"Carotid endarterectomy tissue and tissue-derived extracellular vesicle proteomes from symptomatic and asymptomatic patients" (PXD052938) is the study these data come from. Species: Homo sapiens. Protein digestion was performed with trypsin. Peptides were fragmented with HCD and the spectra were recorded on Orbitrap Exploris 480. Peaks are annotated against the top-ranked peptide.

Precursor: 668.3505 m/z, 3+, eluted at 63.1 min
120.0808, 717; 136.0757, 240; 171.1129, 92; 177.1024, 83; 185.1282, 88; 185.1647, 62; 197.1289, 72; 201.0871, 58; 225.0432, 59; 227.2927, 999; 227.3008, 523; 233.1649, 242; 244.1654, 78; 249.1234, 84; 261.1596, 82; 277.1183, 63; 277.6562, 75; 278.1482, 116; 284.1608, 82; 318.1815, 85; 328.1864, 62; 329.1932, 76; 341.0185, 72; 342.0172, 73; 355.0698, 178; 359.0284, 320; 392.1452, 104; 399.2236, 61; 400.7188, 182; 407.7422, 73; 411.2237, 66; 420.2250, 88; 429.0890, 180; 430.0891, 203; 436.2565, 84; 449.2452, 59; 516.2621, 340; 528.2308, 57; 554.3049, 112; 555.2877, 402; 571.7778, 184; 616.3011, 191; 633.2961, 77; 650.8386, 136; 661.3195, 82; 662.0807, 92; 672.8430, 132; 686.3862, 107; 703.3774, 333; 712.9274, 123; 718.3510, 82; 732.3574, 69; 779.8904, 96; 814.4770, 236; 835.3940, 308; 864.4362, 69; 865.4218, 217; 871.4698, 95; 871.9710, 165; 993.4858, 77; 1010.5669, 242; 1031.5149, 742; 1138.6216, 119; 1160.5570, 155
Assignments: 329.1932 y3 +GPR; 555.2877 y5 +PQ(+0.98); 278.1482 y5++; 718.3510 y6 +Y; 865.4218 y7 +F; 993.4858 y8 +Q; 650.8386 y11++ +PPL; 284.1608 b3 +SPV; 703.3774 b8; 1010.5669 b11 +PPL; 1138.6216 b12 +Q; 420.2250 int(PPGPA); 436.2565 int(PPLQ); 120.0808 imm. F; 136.0757 imm. Y
Peptide: SPVPPGPAPPLQFYPQ(+0.98)GPR 0.90
Chemical formula: C95H139N23O25
Monoisotopic mass: 2002.0312 Da
Error: -0.8 ppm
Share of listed intensity explained: 28%
Backbone bonds with an ion: 7 of 18
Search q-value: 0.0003
From protein: Amine oxidase [copper-containing] 3 (AOC3, Q16853)
Organism: Homo sapiens
Order not shown by the fragments: S1-V3, P4-A8, P9-L11, P15-Q16, G17-R19